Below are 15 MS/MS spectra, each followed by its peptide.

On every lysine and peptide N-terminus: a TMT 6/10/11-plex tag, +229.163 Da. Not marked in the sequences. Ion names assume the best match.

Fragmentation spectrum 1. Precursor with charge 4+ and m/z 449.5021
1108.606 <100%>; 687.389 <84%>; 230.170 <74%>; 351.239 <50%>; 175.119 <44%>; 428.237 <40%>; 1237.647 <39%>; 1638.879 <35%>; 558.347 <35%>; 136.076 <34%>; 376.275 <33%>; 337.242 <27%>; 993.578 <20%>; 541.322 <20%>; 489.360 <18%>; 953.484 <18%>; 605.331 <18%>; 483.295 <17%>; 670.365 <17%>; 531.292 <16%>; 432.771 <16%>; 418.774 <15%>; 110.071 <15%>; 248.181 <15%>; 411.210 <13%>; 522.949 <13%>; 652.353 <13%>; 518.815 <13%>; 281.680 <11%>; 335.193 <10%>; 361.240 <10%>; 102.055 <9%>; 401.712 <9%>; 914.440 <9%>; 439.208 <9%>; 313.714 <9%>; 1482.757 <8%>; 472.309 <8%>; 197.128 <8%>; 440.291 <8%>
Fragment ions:
y1 +R 175.119
y4 +INR 558.347
y5 +E 687.389
y6++ +D 401.712
b2++ +NK 351.239
b3++ +Y 432.771
b4 +E 993.578
b5 +D 1108.606
b6 +E 1237.647
y3-NH3 428.237
y4-NH3 541.322
y5-NH3 670.365
y5-H2O++ 335.193
y7-NH3 914.440
imm(E) 102.055
imm(Y) 136.076
cleaved tag 230.170
Plausible peptides:
1. NKYEDEINRR - high
Calculated mass: 1793.9790 Da | Explained intensity: 64% | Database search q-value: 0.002 | Stretches of unproven order: N1-K2, I7-R9

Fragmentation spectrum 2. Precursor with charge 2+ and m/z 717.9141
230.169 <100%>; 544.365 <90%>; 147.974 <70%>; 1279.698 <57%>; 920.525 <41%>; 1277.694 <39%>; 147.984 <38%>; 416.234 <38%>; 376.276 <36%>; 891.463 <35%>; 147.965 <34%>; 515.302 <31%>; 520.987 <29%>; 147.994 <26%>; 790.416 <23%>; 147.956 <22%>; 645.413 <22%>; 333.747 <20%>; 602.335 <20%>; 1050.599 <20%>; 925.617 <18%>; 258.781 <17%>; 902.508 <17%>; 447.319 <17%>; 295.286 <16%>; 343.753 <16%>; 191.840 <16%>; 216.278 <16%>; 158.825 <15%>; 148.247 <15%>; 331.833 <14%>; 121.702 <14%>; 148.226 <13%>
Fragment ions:
y1 +K 376.276
y3 +PA 544.365
y4 +T 645.413
y7 +SST 920.525
b2 +EG 416.234
b3 +V 515.302
b4 +S 602.335
b6 +ST 790.416
b7 +T 891.463
y7-H2O 902.508
cleaved tag 230.169
Plausible peptides:
1. EGVSSTTPAK - high
Calculated mass: 1433.8132 Da | Explained intensity: 46% | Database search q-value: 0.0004 | Stretches of unproven order: E1-G2, S5-T6, P8-A9

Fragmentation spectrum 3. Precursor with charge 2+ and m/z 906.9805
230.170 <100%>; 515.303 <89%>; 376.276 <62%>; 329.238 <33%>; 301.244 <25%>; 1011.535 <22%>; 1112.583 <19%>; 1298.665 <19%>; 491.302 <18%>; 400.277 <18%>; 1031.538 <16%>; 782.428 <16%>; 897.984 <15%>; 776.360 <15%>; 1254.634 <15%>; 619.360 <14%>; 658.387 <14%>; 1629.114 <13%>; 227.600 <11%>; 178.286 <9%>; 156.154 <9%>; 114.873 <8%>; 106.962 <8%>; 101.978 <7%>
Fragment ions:
y1 +K 376.276
y2 +D 491.302
y3 +Q 619.360
y4 +Y 782.428
y7 +GAT 1011.535
y8 +T 1112.583
y9 +W 1298.665
b1 +V 329.238
b2 +A 400.277
b3 +D 515.303
b8 1031.538
a1 301.244
parent-H2O++ 897.984
cleaved tag 230.170
Plausible peptides:
1. VADWTGATYQDK - high
Calculated mass: 1811.9460 Da | Explained intensity: 81% | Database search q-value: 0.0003 | Stretches of unproven order: G6-T8

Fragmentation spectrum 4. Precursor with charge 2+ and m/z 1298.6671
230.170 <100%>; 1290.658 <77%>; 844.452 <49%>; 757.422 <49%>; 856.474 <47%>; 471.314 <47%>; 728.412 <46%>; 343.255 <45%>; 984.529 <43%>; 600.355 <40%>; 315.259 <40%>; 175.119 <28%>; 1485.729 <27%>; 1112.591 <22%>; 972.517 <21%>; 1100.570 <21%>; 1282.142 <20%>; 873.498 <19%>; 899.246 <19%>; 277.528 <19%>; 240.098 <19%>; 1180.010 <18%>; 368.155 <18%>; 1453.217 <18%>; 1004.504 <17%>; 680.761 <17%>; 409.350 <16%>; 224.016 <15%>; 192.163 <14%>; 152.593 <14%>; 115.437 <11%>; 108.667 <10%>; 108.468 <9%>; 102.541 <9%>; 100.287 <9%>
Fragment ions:
y1 +R 175.119
y7 757.422
y8 +S 844.452
y9 +Q 972.517
y10 +Q 1100.570
b1 +L 343.255
b2 +Q 471.314
b3 +E 600.355
b4 +Q 728.412
b5 +Q 856.474
b6 +Q 984.529
b7 +Q 1112.591
a1 315.259
cleaved tag 230.170
Plausible peptides:
1. LQEQQQQQQQQQSPSPVTTR - high
Calculated mass: 2595.3204 Da | Explained intensity: 60% | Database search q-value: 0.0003 | Stretches of unproven order: P14-T19

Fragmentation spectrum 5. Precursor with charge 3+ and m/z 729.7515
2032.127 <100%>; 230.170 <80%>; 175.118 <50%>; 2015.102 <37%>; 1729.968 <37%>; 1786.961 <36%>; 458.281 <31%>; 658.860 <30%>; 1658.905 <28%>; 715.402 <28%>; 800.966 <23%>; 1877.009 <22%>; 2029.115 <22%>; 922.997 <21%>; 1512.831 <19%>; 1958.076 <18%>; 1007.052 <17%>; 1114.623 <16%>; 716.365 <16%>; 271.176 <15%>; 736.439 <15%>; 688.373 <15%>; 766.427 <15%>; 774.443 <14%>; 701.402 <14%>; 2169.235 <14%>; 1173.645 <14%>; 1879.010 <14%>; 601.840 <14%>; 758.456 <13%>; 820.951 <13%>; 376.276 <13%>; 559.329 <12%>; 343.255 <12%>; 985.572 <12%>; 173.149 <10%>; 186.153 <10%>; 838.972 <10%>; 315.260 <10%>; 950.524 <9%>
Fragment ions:
y1 +R 175.118
y6 758.456
y8 +NL 985.572
y9 +E 1114.623
y10++ +K 736.439
y11++ +E 800.966
y12 +E 1729.968
y13++ +D 922.997
b1 +L 343.255
b2 +D 458.281
b4 +EE 716.365
b6++ +KE 601.840
b7++ +N 658.860
b8++ +L 715.402
b10 +TQ 1658.905
b11 +Q 1786.961
b12++ +L 950.524
y2-NH3 271.176
b9-H2O 1512.831
b10-H2O++ 820.951
a1 315.260
a3 559.329
a4 688.373
cleaved tag 230.170
Plausible peptides:
1. LDEEKENLTQQLLR - high
Calculated mass: 2186.2312 Da | Explained intensity: 62% | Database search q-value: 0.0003 | Stretches of unproven order: T9-Q10

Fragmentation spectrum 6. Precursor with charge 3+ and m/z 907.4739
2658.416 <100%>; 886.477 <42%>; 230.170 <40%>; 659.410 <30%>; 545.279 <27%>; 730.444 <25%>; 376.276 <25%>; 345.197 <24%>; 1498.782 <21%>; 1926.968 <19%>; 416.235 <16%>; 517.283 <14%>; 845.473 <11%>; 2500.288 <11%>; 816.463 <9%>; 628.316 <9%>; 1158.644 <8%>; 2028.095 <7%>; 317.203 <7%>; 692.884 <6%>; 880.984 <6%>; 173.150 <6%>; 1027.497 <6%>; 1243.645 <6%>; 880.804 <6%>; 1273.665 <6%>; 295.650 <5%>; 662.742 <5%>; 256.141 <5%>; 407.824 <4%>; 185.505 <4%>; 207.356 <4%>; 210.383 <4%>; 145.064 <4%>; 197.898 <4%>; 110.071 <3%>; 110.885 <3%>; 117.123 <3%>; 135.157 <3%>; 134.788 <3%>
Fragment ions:
y1 +K 376.276
y3 +PW 659.410
y4 +A 730.444
y5 +D 845.473
y8 +LAE 1158.644
y9 +D 1273.665
b1 +D 345.197
b2 +A 416.235
b3 +E 545.279
b4-CH4SO 628.316
b10-CH4SO 1498.782
b14-CH4SO 1926.968
a1 317.203
a3 517.283
cleaved tag 230.170
Plausible peptides:
1. DAEM(+15.99)PATEKDLAEDAPWK - high
Calculated mass: 2719.3983 Da | Explained intensity: 52% | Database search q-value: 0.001 | Stretches of unproven order: M4-K9, L11-E13, P16-W17

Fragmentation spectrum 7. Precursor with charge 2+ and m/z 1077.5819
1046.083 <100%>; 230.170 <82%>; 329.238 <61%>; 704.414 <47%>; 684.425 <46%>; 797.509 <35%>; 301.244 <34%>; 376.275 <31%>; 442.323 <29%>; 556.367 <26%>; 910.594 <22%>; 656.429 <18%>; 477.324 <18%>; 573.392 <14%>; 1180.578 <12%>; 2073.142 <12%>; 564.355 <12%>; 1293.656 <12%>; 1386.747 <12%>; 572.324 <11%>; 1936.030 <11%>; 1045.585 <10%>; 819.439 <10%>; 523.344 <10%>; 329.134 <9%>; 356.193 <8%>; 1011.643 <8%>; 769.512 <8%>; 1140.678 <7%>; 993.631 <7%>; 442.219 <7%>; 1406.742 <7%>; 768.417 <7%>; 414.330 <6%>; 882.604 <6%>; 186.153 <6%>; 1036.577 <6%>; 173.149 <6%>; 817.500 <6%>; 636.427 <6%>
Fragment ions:
y1 +K 376.275
y2 +T 477.324
y3 +S 564.355
y5 +GM(+15.99) 768.417
b1 +V 329.238
b2 +I 442.323
b3 +N 556.367
b4 +Q 684.425
b5 +I 797.509
b6 +L 910.594
b7 +T 1011.643
b8 +E 1140.678
b10 +MD 1386.747
y5-CH4SO 704.414
y6-CH4SO 819.439
y9-CH4SO 1180.578
y10-CH4SO 1293.656
y11-CH4SO 1406.742
b7-H2O 993.631
a1 301.244
a2 414.330
a4 656.429
a5 769.512
parent-CH4SO++ 1045.585
int(INQ) 356.193
cleaved tag 230.170
Plausible peptides:
1. VINQILTEMDGM(+15.99)STK - high
Calculated mass: 2153.1478 Da | Explained intensity: 73% | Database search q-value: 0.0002 | Stretches of unproven order: M9-D10, G11-M12

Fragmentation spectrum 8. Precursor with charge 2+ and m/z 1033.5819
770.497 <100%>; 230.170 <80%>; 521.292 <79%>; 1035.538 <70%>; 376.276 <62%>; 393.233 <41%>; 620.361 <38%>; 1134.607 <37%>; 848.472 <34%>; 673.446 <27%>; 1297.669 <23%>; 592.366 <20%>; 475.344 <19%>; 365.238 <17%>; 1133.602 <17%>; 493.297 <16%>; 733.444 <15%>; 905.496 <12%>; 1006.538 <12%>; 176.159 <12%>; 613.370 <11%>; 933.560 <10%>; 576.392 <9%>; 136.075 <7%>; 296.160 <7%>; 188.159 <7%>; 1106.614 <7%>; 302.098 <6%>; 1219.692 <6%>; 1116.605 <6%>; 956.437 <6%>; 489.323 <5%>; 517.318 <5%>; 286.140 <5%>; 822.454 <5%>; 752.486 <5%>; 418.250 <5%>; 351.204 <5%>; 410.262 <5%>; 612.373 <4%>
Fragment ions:
y1 +K 376.276
y2 +V 475.344
y3 +T 576.392
y4 +P 673.446
y5 +P 770.497
y6 +Y 933.560
b1 +Y 393.233
b2 +Q 521.292
b3 +V 620.361
b4 +I 733.444
b5 +D 848.472
b6 +G 905.496
b8 +EV 1133.602
y5-H2O 752.486
a1 365.238
a2 493.297
a3 592.366
int(IDG) 286.140
int(PPT) 296.160
int(DGE) 302.098
imm(Y) 136.075
cleaved tag 230.170
Plausible peptides:
1. YQVIDGEVYPPTVK - high
Calculated mass: 2065.1501 Da | Explained intensity: 73% | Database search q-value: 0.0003 | Stretches of unproven order: E7-V8

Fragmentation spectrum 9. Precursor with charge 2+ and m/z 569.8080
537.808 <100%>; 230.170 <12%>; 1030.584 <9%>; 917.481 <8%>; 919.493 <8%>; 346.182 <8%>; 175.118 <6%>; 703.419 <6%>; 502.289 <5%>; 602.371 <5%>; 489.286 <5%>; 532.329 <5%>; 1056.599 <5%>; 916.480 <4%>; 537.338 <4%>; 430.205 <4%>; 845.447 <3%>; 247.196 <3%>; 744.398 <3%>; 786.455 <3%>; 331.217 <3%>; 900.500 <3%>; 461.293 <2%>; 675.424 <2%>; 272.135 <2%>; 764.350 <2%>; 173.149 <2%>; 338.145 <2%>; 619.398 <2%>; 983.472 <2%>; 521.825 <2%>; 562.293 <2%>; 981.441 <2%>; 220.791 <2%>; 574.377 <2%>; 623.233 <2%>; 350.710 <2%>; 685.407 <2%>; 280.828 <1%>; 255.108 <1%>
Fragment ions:
y1 +R 175.118
b1 +T 331.217
b3 +GT 489.286
b4 +L 602.371
b5 +T 703.419
y2-NH3 272.135
y7-CH4SO 744.398
b5-H2O 685.407
b6-CH4SO 786.455
b7-CH4SO 900.500
a3 461.293
a4 574.377
a5 675.424
parent-CH4SO++ 537.808
cleaved tag 230.170
Plausible peptides:
1. TGTLTM(+15.99)NR - fairly high
Calculated mass: 1137.6015 Da | Explained intensity: 63% | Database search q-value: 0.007 | Stretches of unproven order: G2-T3, M6-N7

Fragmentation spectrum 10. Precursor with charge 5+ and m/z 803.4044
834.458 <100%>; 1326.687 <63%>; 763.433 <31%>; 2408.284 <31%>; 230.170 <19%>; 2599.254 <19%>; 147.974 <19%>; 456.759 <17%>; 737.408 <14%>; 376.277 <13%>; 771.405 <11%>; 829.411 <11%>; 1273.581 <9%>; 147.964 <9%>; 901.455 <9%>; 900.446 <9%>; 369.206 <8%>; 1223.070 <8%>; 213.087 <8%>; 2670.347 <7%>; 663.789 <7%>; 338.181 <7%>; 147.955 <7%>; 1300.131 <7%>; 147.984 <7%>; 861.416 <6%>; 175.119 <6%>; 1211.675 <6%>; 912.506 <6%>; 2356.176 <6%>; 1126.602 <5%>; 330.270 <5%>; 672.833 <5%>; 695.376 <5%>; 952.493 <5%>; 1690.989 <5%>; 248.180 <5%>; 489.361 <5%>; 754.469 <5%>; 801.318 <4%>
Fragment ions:
y1 +R 175.119
y6 737.408
y6++ 369.206
y7 +P 834.458
y15++ 829.411
b6 912.506
b6++ 456.759
b10 1326.687
b17 2356.176
b19 +EN 2599.254
b19++ 1300.131
b7-NH3 952.493
int(PD) 213.087
cleaved tag 230.170
Plausible peptides:
1. NLSRPDGLEDPEDSKEDENVPTAPDPPSQHLR - fairly high
Calculated mass: 4011.9816 Da | Explained intensity: 55% | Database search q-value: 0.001 | Stretches of unproven order: N1-D6, G7-D10, P11-D17, E18-N19, V20-D25, P27-L31

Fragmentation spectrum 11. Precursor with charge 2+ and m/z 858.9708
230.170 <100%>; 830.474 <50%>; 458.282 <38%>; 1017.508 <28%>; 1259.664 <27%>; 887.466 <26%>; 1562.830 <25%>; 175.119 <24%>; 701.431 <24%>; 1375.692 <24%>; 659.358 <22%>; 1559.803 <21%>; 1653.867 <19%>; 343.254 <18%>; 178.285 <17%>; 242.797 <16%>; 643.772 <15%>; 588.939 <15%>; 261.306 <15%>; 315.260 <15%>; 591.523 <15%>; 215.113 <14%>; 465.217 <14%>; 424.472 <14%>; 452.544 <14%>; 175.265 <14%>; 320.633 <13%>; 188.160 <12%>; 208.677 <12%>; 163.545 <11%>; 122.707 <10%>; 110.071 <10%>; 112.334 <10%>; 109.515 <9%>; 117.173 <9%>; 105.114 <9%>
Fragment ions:
y1 +R 175.119
y7 701.431
y8 +E 830.474
y12 1259.664
b1 +I 343.254
b2 +D 458.282
b4 +SN 659.358
b6 +LD 887.466
y2-NH3 215.113
a1 315.260
cleaved tag 230.170
Plausible peptides:
1. IDSNLDELSVGLGR - fairly high
Calculated mass: 1715.9257 Da | Explained intensity: 49% | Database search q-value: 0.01 | Stretches of unproven order: S3-N4, L5-D6, L8-G13

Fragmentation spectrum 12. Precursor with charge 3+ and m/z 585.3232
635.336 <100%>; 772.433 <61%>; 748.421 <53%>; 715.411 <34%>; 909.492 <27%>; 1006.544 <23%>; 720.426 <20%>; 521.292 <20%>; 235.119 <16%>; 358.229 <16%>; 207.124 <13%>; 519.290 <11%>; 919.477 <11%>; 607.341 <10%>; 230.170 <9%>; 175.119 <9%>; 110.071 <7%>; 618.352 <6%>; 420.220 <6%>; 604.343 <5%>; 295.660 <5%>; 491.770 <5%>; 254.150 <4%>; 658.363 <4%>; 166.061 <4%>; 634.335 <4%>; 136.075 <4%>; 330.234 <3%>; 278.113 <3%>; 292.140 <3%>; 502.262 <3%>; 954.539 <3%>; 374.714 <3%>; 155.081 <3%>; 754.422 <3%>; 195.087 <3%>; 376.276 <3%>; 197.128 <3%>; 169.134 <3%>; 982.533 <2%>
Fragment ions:
y1 +R 175.119
y4 +GST 420.220
y5 +V 519.290
y6 +V 618.352
y7 +P 715.411
y8 +G 772.433
y9 +H 909.492
y10 +P 1006.544
b1 +Q 358.229
b2 +Y 521.292
b3 +N 635.336
b4 +I 748.421
b6 +PH 982.533
b6++ 491.770
y5-NH3 502.262
y8-H2O 754.422
a1 330.234
a3 607.341
a4 720.426
a6 954.539
int(GP) 155.081
int(PV-CO) 169.134
int(HG) 195.087
int(PV) 197.128
int(PH-CO) 207.124
int(PH) 235.119
int(GPV) 254.150
int(YN) 278.113
int(PHG) 292.140
imm(H) 110.071
imm(Y) 136.075
cleaved tag 230.170
Plausible peptides:
1. QYNIPHGPVVGSTR - high
Calculated mass: 1752.9474 Da | Explained intensity: 93% | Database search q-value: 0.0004 | Stretches of unproven order: G11-T13

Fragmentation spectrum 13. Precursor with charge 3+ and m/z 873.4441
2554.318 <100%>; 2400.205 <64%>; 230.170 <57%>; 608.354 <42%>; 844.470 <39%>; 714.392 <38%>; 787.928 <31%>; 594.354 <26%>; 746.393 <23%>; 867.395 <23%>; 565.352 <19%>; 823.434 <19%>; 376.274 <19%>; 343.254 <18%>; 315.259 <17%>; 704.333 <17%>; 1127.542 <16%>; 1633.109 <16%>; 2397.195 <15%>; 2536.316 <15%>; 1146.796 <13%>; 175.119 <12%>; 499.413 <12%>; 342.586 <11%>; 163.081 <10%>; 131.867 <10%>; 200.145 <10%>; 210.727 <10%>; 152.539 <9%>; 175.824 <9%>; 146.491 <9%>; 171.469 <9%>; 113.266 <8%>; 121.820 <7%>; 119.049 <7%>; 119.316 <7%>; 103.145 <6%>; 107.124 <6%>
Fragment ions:
y1 +R 175.119
y6 704.333
y7 +Y 867.395
y9 +FI 1127.542
b1 +L 343.254
b6++ 608.354
b8++ +M(+15.99)E 746.393
a1 315.259
cleaved tag 230.170
Plausible peptides:
1. LQKEEEM(+15.99)EFIYNENTAR - fairly high
Calculated mass: 2617.3100 Da | Explained intensity: 29% | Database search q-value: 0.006 | Stretches of unproven order: Q2-E6, M7-E8, F9-I10, N12-A16

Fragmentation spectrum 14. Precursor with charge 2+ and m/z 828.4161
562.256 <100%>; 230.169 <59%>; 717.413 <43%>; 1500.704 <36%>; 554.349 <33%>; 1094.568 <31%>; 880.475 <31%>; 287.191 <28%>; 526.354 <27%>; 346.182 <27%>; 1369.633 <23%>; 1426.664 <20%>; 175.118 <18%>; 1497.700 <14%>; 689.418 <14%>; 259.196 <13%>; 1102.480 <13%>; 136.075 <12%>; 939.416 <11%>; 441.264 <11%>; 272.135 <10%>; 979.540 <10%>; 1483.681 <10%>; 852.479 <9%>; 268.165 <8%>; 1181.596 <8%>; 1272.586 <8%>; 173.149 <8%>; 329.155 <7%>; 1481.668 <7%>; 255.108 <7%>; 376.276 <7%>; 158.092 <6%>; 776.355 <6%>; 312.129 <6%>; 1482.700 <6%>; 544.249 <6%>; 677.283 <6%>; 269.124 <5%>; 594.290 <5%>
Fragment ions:
y1 +R 175.118
y3 +GN 346.182
y5 +SE 562.256
y6 +D 677.283
y7 +V 776.355
y8 +Y 939.416
y9 +Y 1102.480
y11 +GL 1272.586
y12 +P 1369.633
b1 +G 287.191
b3 +PG 441.264
b4 +L 554.349
b5 +Y 717.413
b6 +Y 880.475
b7 +V 979.540
b8 +D 1094.568
b9 +S 1181.596
y1-NH3 158.092
y2-NH3 272.135
y3-NH3 329.155
y5-H2O 544.249
a1 259.196
a4 526.354
a5 689.418
a6 852.479
int(PGL) 268.165
int(PGLYY) 594.290
imm(Y) 136.075
cleaved tag 230.169
Plausible peptides:
1. GPGLYYVDSEGNR - high
Calculated mass: 1654.8154 Da | Explained intensity: 82% | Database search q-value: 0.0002 | Stretches of unproven order: G11-N12

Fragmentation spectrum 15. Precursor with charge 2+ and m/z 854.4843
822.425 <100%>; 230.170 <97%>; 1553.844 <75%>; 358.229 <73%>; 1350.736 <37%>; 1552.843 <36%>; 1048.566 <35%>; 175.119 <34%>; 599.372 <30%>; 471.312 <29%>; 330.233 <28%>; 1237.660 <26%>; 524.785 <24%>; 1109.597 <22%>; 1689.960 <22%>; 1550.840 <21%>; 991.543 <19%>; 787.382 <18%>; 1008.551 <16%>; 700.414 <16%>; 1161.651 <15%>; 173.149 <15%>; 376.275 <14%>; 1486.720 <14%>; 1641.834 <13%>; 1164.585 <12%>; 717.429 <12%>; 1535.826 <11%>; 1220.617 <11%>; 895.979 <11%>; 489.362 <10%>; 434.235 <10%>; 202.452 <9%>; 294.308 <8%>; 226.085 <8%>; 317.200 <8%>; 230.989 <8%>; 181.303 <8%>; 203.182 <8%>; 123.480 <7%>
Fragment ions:
y1 +R 175.119
y4 +TAS 434.235
y7 +GIL 717.429
y9 +YQ 1008.551
y10 +T 1109.597
y11 +Q 1237.660
y12 +L 1350.736
b1 +Q 358.229
b2 +L 471.312
b3 +Q 599.372
b4 +T 700.414
b6 +YQ 991.543
b7 +G 1048.566
b8 +I 1161.651
y11-NH3 1220.617
a1 330.233
cleaved tag 230.170
Plausible peptides:
1. QLQTYQGILTASR - high
Calculated mass: 1706.9518 Da | Explained intensity: 53% | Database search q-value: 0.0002 | Stretches of unproven order: Y5-Q6, T10-S12

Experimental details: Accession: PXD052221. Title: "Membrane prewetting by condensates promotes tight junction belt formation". Organism: Canis lupus familiaris. The peptides come from proteins digested with trypsin. Measurements were performed with Orbitrap Fusion Lumos as the instrument.